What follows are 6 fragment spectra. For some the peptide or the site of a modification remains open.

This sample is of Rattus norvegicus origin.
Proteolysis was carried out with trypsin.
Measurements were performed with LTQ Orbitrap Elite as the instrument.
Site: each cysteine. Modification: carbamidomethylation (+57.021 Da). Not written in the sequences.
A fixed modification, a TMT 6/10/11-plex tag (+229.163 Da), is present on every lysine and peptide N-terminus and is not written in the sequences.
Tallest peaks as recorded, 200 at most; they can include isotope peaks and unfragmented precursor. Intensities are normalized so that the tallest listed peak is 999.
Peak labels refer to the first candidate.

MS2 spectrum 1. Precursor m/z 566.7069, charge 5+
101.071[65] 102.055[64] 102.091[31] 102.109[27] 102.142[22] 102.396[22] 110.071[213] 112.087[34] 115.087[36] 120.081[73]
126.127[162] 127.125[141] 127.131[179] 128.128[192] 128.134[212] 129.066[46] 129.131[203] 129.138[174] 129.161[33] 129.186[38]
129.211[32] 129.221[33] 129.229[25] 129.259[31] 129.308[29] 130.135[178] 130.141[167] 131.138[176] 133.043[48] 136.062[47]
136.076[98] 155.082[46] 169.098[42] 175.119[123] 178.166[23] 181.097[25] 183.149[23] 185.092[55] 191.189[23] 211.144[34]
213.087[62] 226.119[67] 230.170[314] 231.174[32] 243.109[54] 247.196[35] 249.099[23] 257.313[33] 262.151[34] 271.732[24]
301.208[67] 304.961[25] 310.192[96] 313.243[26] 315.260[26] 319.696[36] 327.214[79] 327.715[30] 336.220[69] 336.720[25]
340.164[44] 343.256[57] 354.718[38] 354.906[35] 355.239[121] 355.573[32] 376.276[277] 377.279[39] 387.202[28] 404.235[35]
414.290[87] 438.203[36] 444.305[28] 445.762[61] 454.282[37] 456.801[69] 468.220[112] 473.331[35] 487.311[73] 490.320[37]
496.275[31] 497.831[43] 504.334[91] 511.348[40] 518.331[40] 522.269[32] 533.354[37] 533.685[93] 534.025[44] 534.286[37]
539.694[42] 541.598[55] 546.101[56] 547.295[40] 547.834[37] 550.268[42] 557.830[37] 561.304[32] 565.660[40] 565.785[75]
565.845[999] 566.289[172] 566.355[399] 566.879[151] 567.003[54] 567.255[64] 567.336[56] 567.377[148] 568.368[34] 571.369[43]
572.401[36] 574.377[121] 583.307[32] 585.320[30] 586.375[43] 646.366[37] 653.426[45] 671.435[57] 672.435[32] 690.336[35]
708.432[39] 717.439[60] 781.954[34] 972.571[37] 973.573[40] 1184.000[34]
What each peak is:
mz,ion
376.276,y(1)
574.377,y(3)
671.435,y(4)
336.220,y(4)++
585.320,y(9)++
301.208,b(1)
414.290,b(2)
511.348,b(3)
568.368,b(4)
653.426,y(4)-H2O
327.214,y(4)-H2O++
497.831,b(6)-H3PO4++
717.439,b(11)-H3PO4++
781.954,b(12)-H3PO4++
101.071,immonium Q
102.055,immonium E
230.170,intact tag
126.127,reporter
127.125,reporter
127.131,reporter
128.128,reporter
128.134,reporter
129.131,reporter
129.138,reporter
130.135,reporter
130.141,reporter
131.138,reporter
231.174,intact tag isotope
327.715,y(4)-H2O++ isotope
336.720,y(4)++ isotope
377.279,y(1) isotope
672.435,y(4) isotope
Likeliest peptide: ALPGKS[Phospho]PPSSAEQSAPDPPTK
Probability correct: 0.95
Mods: phosphorylation on S6 | Monoisotopic mass: 2828.4930 Da | Bonds covered: 8 of 20 | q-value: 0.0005 | Source protein: Ladinin 1 (Lad1, G3V779) | Species: Rattus norvegicus | Precursor neutral mass: 2828.498 Da

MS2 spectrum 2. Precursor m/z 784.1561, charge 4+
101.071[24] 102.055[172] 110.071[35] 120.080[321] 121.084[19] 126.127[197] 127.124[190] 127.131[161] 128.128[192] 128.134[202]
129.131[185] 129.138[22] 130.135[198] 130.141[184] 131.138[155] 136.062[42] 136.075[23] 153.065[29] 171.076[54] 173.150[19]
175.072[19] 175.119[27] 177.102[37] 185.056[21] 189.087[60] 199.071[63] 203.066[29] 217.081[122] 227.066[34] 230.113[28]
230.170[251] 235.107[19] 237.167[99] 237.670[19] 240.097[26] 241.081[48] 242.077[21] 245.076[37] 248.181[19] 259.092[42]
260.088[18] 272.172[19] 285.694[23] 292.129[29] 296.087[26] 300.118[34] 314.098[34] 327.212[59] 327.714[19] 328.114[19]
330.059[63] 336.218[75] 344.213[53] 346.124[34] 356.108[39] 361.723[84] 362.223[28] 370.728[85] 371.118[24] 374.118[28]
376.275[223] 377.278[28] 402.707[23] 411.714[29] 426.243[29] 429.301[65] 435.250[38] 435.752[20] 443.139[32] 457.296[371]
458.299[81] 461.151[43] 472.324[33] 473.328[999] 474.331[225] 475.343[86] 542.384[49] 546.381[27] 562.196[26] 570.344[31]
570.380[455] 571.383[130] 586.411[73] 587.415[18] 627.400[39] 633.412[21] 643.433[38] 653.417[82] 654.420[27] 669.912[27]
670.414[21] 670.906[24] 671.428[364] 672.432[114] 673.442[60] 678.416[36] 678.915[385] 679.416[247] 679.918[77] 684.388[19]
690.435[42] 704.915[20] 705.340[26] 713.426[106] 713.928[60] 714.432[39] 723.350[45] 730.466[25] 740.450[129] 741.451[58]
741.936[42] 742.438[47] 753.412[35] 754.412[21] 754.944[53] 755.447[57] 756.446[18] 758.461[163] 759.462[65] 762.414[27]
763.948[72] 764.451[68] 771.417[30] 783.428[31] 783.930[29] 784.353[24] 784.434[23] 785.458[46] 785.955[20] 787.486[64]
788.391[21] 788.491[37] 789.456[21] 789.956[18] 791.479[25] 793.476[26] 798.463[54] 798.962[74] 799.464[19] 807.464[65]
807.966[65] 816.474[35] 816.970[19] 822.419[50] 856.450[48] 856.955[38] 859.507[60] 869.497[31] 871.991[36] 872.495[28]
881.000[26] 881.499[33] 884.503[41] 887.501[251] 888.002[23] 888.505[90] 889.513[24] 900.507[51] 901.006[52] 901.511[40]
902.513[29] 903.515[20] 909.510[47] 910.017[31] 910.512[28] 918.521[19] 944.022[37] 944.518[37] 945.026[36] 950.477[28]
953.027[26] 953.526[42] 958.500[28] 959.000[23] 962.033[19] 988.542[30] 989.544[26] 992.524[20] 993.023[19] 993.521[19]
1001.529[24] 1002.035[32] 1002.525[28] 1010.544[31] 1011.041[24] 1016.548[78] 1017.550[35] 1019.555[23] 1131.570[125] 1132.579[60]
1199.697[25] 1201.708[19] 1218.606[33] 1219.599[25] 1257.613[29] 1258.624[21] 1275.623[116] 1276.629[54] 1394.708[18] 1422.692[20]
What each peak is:
mz,ion
376.275,y(1)
473.328,y(2)
237.167,y(2)++
586.411,y(3)
787.486,y(5)
678.915,y(8)++
762.414,y(9)++
856.450,y(11)++
958.500,y(13)++
344.213,b(2)
457.296,b(3)
570.380,b(4)
671.428,b(5)
758.461,b(6)
887.501,b(7)
1016.548,b(8)
1131.570,b(9)
1218.606,b(10)
1275.623,b(11)
1422.692,b(12)
884.503,y(6)-H2O
669.912,y(8)-H2O++
713.426,y(9)-H3PO4++
753.412,y(9)-H2O++
763.948,y(10)-H3PO4++
807.464,y(11)-H3PO4++
881.000,y(12)-H3PO4++
909.510,y(13)-H3PO4++
953.027,y(14)-H3PO4++
1010.544,y(15)-H3PO4++
653.417,b(5)-H2O
740.450,b(6)-H2O
869.497,b(7)-H2O
1257.613,b(11)-H2O
429.301,a(3)
542.384,a(4)
643.433,a(5)
730.466,a(6)
859.507,a(7)
171.076,int. TS-H2O
175.072,int. DS-CO
185.056,int. DS-H2O
189.087,int. TS
199.071,int. SE-H2O
203.066,int. DS
217.081,int. SE
227.066,int. ED-H2O
235.107,int. FS
241.081,int. EE-H2O
242.077,int. DSG-H2O
245.076,int. ED
259.092,int. EE
260.088,int. DSG
292.129,int. SGF
328.114,int. SEE-H2O
346.124,int. SEE
356.108,int. EED-H2O
374.118,int. EED
461.151,int. SEED
570.344,int. PKD
684.388,int. PKDN
771.417,int. PKDNS
102.055,immonium E
120.080,immonium F
230.170,intact tag
126.127,reporter
127.124,reporter
127.131,reporter
128.128,reporter
128.134,reporter
129.131,reporter
129.138,reporter
130.135,reporter
130.141,reporter
131.138,reporter
121.084,immonium F isotope
237.670,y(2)++ isotope
377.278,y(1) isotope
458.299,b(3) isotope
474.331,y(2) isotope
571.383,b(4) isotope
587.415,y(3) isotope
654.420,b(5)-H2O isotope
670.414,y(8)-H2O++ isotope
672.432,b(5) isotope
679.416,y(8)++ isotope
679.918,y(8)++ 2nd isotope
713.928,y(9)-H3PO4++ isotope
714.432,y(9)-H3PO4++ 2nd isotope
741.451,b(6)-H2O isotope
759.462,b(6) isotope
764.451,y(10)-H3PO4++ isotope
788.491,y(5) isotope
807.966,y(11)-H3PO4++ isotope
856.955,y(11)++ isotope
881.499,y(12)-H3PO4++ isotope
888.505,b(7) isotope
889.513,b(7) 2nd isotope
910.017,y(13)-H3PO4++ isotope
910.512,y(13)-H3PO4++ 2nd isotope
953.526,y(14)-H3PO4++ isotope
959.000,y(13)++ isotope
1011.041,y(15)-H3PO4++ isotope
1017.550,b(8) isotope
1132.579,b(9) isotope
1219.599,b(10) isotope
1258.624,b(11)-H2O isotope
1276.629,b(11) isotope
Likeliest peptide: GGLLTSEEDSGFSTS[Phospho]PKDNSLPK
Probability correct: 0.95
Mods: phosphorylation on S15 | Monoisotopic mass: 3132.5836 Da | Bonds covered: 17 of 22 | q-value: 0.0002 | Precursor neutral mass: 3132.595 Da

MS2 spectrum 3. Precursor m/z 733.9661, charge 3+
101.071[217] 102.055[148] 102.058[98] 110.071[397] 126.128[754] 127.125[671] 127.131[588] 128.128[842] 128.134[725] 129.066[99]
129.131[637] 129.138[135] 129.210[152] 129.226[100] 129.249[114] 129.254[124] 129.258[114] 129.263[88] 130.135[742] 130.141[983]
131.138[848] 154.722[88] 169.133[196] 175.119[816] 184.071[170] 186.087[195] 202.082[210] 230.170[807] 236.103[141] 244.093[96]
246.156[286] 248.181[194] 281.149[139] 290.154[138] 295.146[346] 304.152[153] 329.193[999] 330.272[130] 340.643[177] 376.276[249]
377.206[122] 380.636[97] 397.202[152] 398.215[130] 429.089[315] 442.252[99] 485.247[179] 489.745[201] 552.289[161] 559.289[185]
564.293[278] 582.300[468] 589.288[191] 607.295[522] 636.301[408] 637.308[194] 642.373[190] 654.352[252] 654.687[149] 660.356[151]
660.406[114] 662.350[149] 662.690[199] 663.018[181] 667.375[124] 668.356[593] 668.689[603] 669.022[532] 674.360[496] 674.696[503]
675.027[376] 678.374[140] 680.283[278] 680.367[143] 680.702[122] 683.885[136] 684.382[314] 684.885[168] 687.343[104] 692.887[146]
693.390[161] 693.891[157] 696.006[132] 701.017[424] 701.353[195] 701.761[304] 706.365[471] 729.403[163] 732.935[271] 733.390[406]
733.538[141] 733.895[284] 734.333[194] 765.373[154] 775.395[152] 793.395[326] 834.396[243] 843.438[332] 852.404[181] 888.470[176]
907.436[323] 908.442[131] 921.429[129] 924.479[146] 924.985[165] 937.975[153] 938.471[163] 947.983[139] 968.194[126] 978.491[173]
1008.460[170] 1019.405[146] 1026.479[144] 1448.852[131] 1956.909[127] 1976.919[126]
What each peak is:
mz,ion
175.119,y(1)
329.193,y(3)
680.283,y(6)
340.643,y(6)++
377.206,b(1)
607.295,b(3)
706.365,b(4)
793.395,b(5)
907.436,b(6)
398.215,y(4)-H3PO4
485.247,y(5)-H3PO4
582.300,y(6)-H3PO4
442.252,b(2)-CH4SO
589.288,b(3)-H2O
729.403,b(5)-CH4SO
775.395,b(5)-H2O
843.438,b(6)-CH4SO
678.374,a(4)
102.055,immonium E
230.170,intact tag
126.128,reporter
127.125,reporter
127.131,reporter
128.128,reporter
128.134,reporter
129.131,reporter
129.138,reporter
130.135,reporter
130.141,reporter
131.138,reporter
908.442,b(6) isotope
Likeliest peptide: M[Oxidation]ETVSNASSSS[Phospho]NPSS[Phospho]PGR
Probability correct: 0.30
Next best: M[Oxidation]ETVSNASSS[Phospho]SNPSS[Phospho]PGR (0.30); M[Oxidation]ETVSNASS[Phospho]SSNPSS[Phospho]PGR (0.25); M[Oxidation]ETVSNAS[Phospho]SSSNPSS[Phospho]PGR (0.10)
Precursor neutral mass: 2198.876 Da

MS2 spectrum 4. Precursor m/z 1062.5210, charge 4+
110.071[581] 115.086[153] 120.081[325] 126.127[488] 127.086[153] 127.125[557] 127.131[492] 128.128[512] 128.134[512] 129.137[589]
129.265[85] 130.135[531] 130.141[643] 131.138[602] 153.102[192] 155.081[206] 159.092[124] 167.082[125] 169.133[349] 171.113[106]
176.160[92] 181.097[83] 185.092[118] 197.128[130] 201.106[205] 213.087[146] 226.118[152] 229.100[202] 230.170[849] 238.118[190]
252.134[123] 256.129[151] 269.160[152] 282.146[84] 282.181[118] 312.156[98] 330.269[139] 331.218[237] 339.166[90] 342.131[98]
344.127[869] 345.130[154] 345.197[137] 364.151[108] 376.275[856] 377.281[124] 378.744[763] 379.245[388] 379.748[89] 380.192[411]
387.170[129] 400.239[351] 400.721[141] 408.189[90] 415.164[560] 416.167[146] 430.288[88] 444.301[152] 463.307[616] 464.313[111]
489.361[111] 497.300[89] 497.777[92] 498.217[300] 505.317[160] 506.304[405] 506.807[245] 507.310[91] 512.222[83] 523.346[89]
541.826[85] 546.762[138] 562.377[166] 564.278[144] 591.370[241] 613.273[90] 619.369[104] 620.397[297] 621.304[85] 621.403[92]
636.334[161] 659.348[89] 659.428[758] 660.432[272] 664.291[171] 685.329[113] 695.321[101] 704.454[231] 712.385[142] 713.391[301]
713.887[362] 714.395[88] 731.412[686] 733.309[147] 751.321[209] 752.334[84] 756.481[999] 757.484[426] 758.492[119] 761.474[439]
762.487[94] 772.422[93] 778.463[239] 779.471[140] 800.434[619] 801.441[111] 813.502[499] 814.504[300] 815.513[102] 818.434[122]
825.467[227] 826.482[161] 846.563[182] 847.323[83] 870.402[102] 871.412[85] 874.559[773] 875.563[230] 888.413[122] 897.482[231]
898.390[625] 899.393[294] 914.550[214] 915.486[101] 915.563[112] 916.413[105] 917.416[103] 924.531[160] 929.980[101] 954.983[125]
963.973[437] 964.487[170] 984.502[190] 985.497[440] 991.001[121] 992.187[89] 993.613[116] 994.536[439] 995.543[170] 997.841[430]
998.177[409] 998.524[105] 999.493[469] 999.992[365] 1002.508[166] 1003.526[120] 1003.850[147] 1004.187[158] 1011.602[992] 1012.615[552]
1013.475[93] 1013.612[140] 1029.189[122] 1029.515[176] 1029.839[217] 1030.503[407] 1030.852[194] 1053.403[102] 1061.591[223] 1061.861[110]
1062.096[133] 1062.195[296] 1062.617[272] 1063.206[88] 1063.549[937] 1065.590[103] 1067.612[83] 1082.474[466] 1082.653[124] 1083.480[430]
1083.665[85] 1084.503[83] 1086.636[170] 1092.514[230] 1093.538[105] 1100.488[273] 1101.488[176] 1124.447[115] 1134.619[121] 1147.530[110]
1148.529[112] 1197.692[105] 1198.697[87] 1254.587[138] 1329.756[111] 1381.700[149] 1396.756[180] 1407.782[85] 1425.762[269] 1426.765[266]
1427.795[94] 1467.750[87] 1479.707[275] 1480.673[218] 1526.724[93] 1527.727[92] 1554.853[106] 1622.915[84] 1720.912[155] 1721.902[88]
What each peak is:
mz,ion
376.275,y(1)
463.307,y(2)
562.377,y(3)
659.428,y(4)
756.481,y(5)
378.744,y(5)++
813.502,y(6)
914.550,y(7)
1011.602,y(8)
506.304,y(8)++
541.826,y(9)++
1425.762,y(12)
331.218,b(1)
498.217,b(2)
1100.488,b(8)
984.502,y(17)-NH3++
400.239,b(2)-H3PO4
664.291,b(4)-H2O
751.321,b(5)-H2O
898.390,b(6)-H2O
1002.508,b(8)-H3PO4
1082.474,b(8)-H2O
1381.700,b(12)-H3PO4
238.118,int. PTG-H2O
252.134,int. PGP
256.129,int. PTG
282.146,int. PSP
312.156,int. DPV
339.166,int. PSPG
344.127,int. PMD
364.151,int. TFD
380.192,int. PGPQ
415.164,int. PMDA
564.278,int. PSPGPQ
120.081,immonium F
159.092,immonium W
230.170,intact tag
126.127,reporter
127.125,reporter
127.131,reporter
128.128,reporter
128.134,reporter
129.137,reporter
130.135,reporter
130.141,reporter
131.138,reporter
345.130,int. PMD isotope
377.281,y(1) isotope
379.245,y(5)++ isotope
379.748,y(5)++ 2nd isotope
416.167,int. PMDA isotope
464.313,y(2) isotope
506.807,y(8)++ isotope
507.310,y(8)++ 2nd isotope
660.432,y(4) isotope
757.484,y(5) isotope
758.492,y(5) 2nd isotope
814.504,y(6) isotope
815.513,y(6) 2nd isotope
899.393,b(6)-H2O isotope
1083.480,b(8)-H2O isotope
1101.488,b(8) isotope
1426.765,y(12) isotope
Likeliest peptide: TS[Phospho]PSSFPSPGPQPSGPSWTATFDPVPMDAPTGPPVSK
Probability correct: 0.90
Mods: phosphorylation on S2 | Monoisotopic mass: 4246.0376 Da | Bonds covered: 13 of 36 | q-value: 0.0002 | Source protein: Protein phosphatase 6, regulatory subunit 1 (Ppp6r1, A0ABK0LTU6) | Species: Rattus norvegicus | Precursor neutral mass: 4246.055 Da

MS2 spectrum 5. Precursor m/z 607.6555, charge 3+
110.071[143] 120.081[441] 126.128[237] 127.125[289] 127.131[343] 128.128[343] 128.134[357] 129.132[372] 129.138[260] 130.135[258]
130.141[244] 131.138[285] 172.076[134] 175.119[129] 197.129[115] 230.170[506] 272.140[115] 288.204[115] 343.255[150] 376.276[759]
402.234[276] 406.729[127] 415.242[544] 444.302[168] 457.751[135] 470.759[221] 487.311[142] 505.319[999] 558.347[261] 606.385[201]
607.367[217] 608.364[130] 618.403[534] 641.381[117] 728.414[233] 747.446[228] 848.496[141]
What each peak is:
mz,ion
376.276,y(1)
505.319,y(2)
618.403,y(3)
747.446,y(4)
848.496,y(5)
343.255,b(1)
444.302,b(2)
558.347,b(3)
487.311,y(2)-H2O
641.381,b(4)-H2O
728.414,b(5)-H3PO4
120.081,immonium F
230.170,intact tag
126.128,reporter
127.125,reporter
127.131,reporter
128.128,reporter
128.134,reporter
129.132,reporter
129.138,reporter
130.135,reporter
130.141,reporter
131.138,reporter
Likeliest peptide: LTNTS[Phospho]FTEIEK
Probability correct: 0.50
Next best: LTNT[Phospho]SFTEIEK (0.50)
Precursor neutral mass: 1819.945 Da

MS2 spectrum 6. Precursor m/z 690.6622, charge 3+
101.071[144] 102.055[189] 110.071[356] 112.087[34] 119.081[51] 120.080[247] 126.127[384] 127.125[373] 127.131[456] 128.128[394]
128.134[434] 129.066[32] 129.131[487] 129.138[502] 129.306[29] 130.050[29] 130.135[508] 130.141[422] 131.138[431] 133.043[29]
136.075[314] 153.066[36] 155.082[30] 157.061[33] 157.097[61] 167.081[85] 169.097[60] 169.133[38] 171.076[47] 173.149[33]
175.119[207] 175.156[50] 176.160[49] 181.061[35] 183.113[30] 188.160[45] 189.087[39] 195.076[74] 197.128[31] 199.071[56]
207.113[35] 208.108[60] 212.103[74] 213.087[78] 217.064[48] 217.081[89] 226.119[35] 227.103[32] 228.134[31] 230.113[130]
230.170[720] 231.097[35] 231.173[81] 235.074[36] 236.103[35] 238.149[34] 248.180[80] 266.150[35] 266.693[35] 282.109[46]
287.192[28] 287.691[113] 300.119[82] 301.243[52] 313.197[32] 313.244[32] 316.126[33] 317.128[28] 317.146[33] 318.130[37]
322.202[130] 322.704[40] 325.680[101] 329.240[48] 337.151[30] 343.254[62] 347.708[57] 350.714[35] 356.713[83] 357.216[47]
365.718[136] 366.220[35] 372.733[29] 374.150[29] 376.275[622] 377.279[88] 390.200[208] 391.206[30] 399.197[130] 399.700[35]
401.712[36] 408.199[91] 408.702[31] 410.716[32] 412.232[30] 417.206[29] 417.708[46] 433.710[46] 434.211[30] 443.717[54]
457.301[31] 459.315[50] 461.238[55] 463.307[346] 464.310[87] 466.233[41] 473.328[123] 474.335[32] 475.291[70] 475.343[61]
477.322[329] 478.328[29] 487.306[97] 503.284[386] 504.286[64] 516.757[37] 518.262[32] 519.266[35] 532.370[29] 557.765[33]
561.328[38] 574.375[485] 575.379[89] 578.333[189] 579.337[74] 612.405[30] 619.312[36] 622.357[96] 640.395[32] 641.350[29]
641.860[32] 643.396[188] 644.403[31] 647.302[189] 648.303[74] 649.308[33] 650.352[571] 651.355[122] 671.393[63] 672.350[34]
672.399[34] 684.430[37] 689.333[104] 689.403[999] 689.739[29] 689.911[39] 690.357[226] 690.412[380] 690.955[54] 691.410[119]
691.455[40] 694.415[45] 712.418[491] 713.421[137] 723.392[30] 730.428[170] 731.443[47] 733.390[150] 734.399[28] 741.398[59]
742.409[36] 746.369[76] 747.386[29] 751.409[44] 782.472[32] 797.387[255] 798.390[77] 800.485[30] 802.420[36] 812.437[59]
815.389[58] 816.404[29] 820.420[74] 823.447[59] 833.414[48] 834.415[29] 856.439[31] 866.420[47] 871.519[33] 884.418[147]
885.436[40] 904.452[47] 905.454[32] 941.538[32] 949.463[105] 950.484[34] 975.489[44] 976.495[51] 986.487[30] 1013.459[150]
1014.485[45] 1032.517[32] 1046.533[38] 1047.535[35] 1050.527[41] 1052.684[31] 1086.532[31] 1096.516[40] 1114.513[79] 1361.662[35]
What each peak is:
mz,ion
376.275,y(1)
477.322,y(2)
574.375,y(3)
287.691,y(3)++
390.200,b(1)
503.284,b(2)
650.352,b(3)
797.387,b(4)
884.418,b(5)
1013.459,b(6)
1114.513,b(7)
459.315,y(2)-H2O
643.396,y(4)-H3PO4
322.202,y(4)-H3PO4++
730.428,y(5)-H3PO4
365.718,y(5)-H3PO4++
733.390,b(4)-CH4SO
820.420,b(5)-CH4SO
949.463,b(6)-CH4SO
475.291,a(2)
622.357,a(3)
300.119,int. SET-H2O
317.146,int. TQS
318.130,int. SET
101.071,immonium Q
102.055,immonium E
120.080,immonium F
133.043,immonium C(cam)
230.170,intact tag
126.127,reporter
127.125,reporter
127.131,reporter
128.128,reporter
128.134,reporter
129.131,reporter
129.138,reporter
130.135,reporter
130.141,reporter
131.138,reporter
231.173,intact tag isotope
322.704,y(4)-H3PO4++ isotope
366.220,y(5)-H3PO4++ isotope
377.279,y(1) isotope
391.206,b(1) isotope
478.328,y(2) isotope
504.286,b(2) isotope
575.379,y(3) isotope
644.403,y(4)-H3PO4 isotope
651.355,b(3) isotope
734.399,b(4)-CH4SO isotope
798.390,b(4) isotope
Likeliest peptide: CIFM[Oxidation]SETQSS[Phospho]PTK
Probability correct: 0.98
Mods: oxidation on M4 and phosphorylation on S10 | Monoisotopic mass: 2068.9616 Da | Bonds covered: 10 of 12 | Precursor neutral mass: 2068.965 Da